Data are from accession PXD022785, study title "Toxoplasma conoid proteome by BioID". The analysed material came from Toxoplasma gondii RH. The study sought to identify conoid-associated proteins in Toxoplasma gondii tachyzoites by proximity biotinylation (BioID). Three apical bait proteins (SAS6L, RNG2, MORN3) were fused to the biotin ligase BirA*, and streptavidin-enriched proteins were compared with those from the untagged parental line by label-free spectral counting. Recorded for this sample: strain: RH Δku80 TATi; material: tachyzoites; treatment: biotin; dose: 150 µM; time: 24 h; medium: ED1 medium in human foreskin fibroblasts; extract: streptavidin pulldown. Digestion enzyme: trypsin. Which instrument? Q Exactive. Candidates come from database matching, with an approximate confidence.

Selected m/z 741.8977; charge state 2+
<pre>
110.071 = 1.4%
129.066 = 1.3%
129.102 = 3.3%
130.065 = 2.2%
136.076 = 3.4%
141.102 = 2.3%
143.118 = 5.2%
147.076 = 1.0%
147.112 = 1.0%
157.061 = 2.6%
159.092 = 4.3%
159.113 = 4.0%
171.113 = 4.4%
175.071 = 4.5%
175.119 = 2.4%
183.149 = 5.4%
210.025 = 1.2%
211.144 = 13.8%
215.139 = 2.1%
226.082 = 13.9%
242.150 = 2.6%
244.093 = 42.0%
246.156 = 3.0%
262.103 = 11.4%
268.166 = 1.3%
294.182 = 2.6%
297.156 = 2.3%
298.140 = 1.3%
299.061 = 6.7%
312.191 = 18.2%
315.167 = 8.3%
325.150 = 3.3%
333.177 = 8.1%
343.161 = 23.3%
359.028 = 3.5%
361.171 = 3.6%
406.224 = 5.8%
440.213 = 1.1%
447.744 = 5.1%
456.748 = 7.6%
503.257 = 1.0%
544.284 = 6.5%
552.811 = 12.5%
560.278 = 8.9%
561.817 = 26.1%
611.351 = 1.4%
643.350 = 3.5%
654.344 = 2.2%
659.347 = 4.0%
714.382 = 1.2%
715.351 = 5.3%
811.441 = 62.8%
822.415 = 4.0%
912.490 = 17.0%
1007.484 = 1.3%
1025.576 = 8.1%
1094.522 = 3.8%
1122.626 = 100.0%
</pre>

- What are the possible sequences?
  SSSVPLTPAVGASGPR
Estimated confidence: 99%

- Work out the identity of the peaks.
  y1	175.119
y6	544.284
y7	643.350
y8	714.382
y9	811.441
y9^2	406.224
y10	912.490
y10^2	456.748
y11	1025.576
y12	1122.626
y12^2	561.817
y13^2	611.351
b2	175.071
b3	262.103
b4	361.171
y10-H2O^2	447.744
y12-H2O^2	552.811
b2-H2O	157.061
b3-H2O	244.093
b4-H2O	343.161
b5-H2O	440.213
b7-H2O	654.344
a2	147.076
a4	333.177
int(GA)	129.066
int(AV-CO)	143.118
int(AV)	171.113
int(PL-CO)	183.149
int(PL)	211.144
int(LT)	215.139
int(PAV)	268.166
int(PLT-H2O)	294.182
int(PLT)	312.191
int(VGAS)	315.167

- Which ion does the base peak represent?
  mz=1122.626; ion=y12; description=the last 12 residues (PLTPAVGASGPR), charge 1+

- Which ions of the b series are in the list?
  b2, b3 and b4.